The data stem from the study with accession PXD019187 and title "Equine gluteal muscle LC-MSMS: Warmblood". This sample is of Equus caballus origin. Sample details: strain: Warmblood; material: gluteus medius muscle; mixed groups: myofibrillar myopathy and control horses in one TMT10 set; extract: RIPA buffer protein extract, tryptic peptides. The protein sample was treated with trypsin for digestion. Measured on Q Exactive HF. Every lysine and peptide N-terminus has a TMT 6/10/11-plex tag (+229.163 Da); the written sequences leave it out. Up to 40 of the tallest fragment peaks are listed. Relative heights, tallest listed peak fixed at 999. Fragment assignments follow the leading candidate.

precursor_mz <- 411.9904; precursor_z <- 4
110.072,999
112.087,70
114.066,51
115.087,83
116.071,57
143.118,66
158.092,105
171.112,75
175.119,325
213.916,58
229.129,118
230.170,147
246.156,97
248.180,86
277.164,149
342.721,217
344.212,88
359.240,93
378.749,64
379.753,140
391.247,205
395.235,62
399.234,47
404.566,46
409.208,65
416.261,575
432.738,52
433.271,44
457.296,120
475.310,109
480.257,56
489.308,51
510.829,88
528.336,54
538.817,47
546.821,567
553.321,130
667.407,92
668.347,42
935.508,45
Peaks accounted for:
ion	m/z
immonium H	110.072
immonium R-NH3	112.087
internal GL-CO	143.118
y1-NH3+	158.092
internal GL	171.112
y1+	175.119
y2-NH3+	229.129
whole tag	230.170
y2+	246.156
y5++	277.164
b5++	342.721
b2+	344.212
y3+	359.240
b6++	391.247
y4-NH3+	399.234
internal PPVD	409.208
y4+	416.261
y8++	432.738
b3+	457.296
b8++	489.308
b4+	528.336
b9++	546.821
y5+	553.321
b5-NH3+	667.407
y6+	668.347
Possible sequences:
#1 GGLARPPVDHGLAR 99%
Calculated mass: 1643.9423 Da
Precursor mass error: -5.9 ppm
Share of listed intensity explained: 81%
Protein match: 2-oxoadipate dehydrogenase complex component E1 (DHTKD1, F6YFS5)
Protein positions: 46-59
Species: Equus caballus
Neutral mass: 1643.932 Da